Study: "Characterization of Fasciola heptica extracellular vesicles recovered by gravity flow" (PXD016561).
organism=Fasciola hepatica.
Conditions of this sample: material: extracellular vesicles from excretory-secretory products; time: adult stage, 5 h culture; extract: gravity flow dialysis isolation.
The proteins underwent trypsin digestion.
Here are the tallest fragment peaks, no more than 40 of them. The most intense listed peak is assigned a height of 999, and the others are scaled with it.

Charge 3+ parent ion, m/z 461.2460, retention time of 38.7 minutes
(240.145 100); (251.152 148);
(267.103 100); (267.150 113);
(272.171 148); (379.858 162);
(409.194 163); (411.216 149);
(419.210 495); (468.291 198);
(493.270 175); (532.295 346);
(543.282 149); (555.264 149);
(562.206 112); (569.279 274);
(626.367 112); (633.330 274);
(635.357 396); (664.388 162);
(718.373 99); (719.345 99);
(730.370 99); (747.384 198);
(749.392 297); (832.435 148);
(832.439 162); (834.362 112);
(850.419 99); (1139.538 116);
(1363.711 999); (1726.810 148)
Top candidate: LLHEAAGGTLM(ox)PR (prob. 0.99)
Molecular formula: C59H100N18O18S; Intensity explained: 49%; Species: Fasciola hepatica; Order taken from the database: L1-E4, P12-R13
Peak annotations:
int(LH): 251.152
y2: 272.171
y3: 419.210
y4-CH4SO: 468.291
b4: 493.270
y4: 532.295
y11-H2O^2+: 569.279
y6-CH4SO: 626.367
y5: 633.330
b6: 635.357
y7: 747.384
b8: 749.392
b9-H2O: 832.435